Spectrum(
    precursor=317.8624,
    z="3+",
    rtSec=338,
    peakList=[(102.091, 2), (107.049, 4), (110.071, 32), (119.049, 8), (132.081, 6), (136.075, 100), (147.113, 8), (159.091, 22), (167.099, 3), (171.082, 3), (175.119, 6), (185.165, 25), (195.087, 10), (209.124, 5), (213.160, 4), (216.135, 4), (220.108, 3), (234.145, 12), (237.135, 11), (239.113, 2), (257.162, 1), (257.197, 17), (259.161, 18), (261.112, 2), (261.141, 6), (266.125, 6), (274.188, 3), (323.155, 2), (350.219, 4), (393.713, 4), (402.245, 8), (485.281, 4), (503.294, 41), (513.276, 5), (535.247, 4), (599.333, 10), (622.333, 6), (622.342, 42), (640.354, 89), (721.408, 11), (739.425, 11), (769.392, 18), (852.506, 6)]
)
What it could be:
* VLVHTQVR [99%]
Modifications: none
Elemental formula: C42H74N14O11
Error: -0.8 ppm
Explained intensity: 51%
Backbone bonds with an ion: 7 of 7
Precursor neutral mass: 950.565 Da
Ion assignments: immonium H at 110.071; y1+ at 175.119; a2+ at 185.165; b2+ at 213.160; internal-VH at 237.135; internal-HT at 239.113; y2-NH3+ at 257.162; y2+ at 274.188; internal-LVH at 350.219; y3+ at 402.245; y4-H2O+ at 485.281; y4+ at 503.294; y5-H2O+ at 622.342; y5+ at 640.354; y6-H2O+ at 721.408; y6+ at 739.425; y7+ at 852.506

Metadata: The proteins underwent trypsin digestion.